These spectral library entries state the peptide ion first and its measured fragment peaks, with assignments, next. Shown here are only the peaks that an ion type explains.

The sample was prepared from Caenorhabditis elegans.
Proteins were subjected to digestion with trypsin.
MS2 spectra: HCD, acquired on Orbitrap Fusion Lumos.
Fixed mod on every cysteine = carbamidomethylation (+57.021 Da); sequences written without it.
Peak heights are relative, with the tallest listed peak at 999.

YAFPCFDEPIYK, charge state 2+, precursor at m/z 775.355
- 120.081:352 = immonium F
- 129.102:45 = y1-H2O
- 136.076:158 = immonium Y
- 147.113:202 = y1
- 207.113:437 = a2
- 230.096:152 = PC-CO internal
- 235.108:681 = b2
- 258.091:210 = PC internal
- 310.177:261 = y2
- 405.163:77 = FPC internal
- 520.315:567 = y4
- 584.773:999 = y9^2+
- 631.353:91 = y5-H2O
- 649.233:289 = PCFDE internal
- 649.351:154 = y5
- 658.304:98 = y10^2+
- 746.286:95 = PCFDEP internal
- 911.453:412 = y7
- 1071.484:393 = y8
- 1168.536:986 = y9
Assignment confidence: 0.99

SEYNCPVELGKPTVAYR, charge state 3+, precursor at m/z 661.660
- 133.043:55 = immonium C(cam)
- 136.076:382 = immonium Y
- 169.134:67 = PV-CO internal
- 175.120:114 = y1
- 186.125:104 = GK internal
- 189.088:455 = a2
- 197.130:56 = PV internal
- 217.083:521 = b2
- 229.119:53 = VE internal
- 275.082:115 = NC internal
- 278.115:241 = YN internal
- 326.172:202 = PVE internal
- 338.188:54 = y2
- 357.160:112 = CPV internal
- 438.146:138 = YNC internal
- 439.256:70 = PVEL internal
- 494.185:53 = b4
- 558.308:67 = y10-H2O^2+
- 567.323:141 = y10^2+
- 665.384:747 = y12^2+
- 706.392:999 = y6
- 736.893:126 = y13-NH3^2+
- 745.398:288 = y13^2+
- 745.900:399 = y13^2+ M+1
- 793.917:58 = y14-NH3^2+
- 802.425:185 = y14^2+
- 802.920:214 = y14^2+ M+1
- 834.482:87 = y7
- 875.444:87 = y15-NH3^2+
- 883.958:194 = y15^2+
- 891.509:495 = y8
- 1004.590:318 = y9
- 1133.633:327 = y10
- 1232.714:80 = y11
- 1233.724:80 = y11 M+1
- 1329.756:359 = y12
Assignment confidence: 0.99

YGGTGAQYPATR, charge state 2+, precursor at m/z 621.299
- 136.077:397 = immonium Y
- 444.261:896 = y4
- 607.317:486 = y5
- 735.386:648 = y6
- 863.443:999 = y8
- 1021.511:656 = y10
- 1078.531:483 = y11
Assignment confidence: 0.99

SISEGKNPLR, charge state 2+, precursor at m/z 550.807
- 173.129:842 = a2
- 175.120:175 = y1
- 186.125:162 = GK internal
- 201.125:220 = b2
- 385.257:168 = y3
- 450.752:446 = y8^2+
- 684.419:374 = y6
- 900.492:999 = y8
Assignment confidence: 0.99